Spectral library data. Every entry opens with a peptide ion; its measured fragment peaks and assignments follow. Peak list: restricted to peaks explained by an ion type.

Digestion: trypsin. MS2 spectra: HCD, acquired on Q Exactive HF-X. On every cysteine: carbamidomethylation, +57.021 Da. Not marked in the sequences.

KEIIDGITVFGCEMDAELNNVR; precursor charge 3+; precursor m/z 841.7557
1407.617 [25%] (y12)
1190.560 [29%] (y10)
1116.647 [26%] (b10)
1061.518 [69%] (y9)
969.575 [67%] (b9)
951.567 [19%] (b9-H2O)
930.475 [100%] (y8)
870.508 [25%] (b8)
852.500 [22%] (b8-H2O)
815.446 [73%] (y7)
769.458 [40%] (b7)
744.409 [66%] (y6)
615.367 [65%] (y5)
502.280 [60%] (y4)
476.285 [20%] (b9-H2O^2)
388.235 [21%] (y3)
229.121 [59%] (int. ID)
201.126 [86%] (int. TV)
175.121 [43%] (y1)
120.083 [78%] (Imm-F)
P(correct): 99%

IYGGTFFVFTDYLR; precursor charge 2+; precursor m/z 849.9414
1585.786 [7%] (y13)
1422.722 [79%] (y12)
1404.707 [9%] (y12-H2O)
1365.700 [14%] (y11)
1308.672 [15%] (y10)
1207.629 [46%] (y9)
1060.559 [73%] (y8)
913.489 [62%] (y7)
814.419 [76%] (y6)
667.350 [22%] (y5)
621.309 [8%] (b6-H2O)
566.301 [10%] (y4)
474.241 [6%] (b5-H2O)
451.272 [21%] (y3)
379.163 [8%] (int. YGGT)
334.181 [9%] (b3)
288.207 [5%] (y2)
278.117 [7%] (int. YGG)
277.158 [27%] (b2)
249.163 [100%] (a2)
216.100 [6%] (int. GGT)
175.121 [13%] (y1)
136.077 [63%] (Imm-Y)
120.082 [9%] (Imm-F)
P(correct): 99%